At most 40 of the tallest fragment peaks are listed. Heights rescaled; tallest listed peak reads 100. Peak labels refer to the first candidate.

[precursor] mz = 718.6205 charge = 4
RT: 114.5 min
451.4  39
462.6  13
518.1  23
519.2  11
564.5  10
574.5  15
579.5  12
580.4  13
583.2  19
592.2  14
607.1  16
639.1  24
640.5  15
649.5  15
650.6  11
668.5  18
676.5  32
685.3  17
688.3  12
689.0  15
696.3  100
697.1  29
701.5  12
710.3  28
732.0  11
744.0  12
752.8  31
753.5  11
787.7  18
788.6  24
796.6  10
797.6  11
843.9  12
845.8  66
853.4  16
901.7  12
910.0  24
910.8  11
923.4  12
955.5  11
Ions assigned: [(451.4, "y1 +K(tmtpro)"), (574.5, "y7^2"), (696.3, "y9^2 +NE"), (752.8, "y10^2 +L"), (845.8, "y12^2 +DA"), (685.3, "b6"), (649.5, "b11^2"), (923.4, "b8-H2O")]
Proposed peptide: EFASHLQQLQDALNELTEEHSK(tmtpro) [very likely, 90%]
Monoisotopic mass: 2870.4371 Da | Share of listed intensity explained: 37% | Cleavages seen: 7 of 21 | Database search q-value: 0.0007 | Species: Homo sapiens

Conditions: The sample is from Homo sapiens. The enzyme used for digestion was trypsin. Precursor fragmentation: CID. Fragment m/z values are accurate only to about 0.5.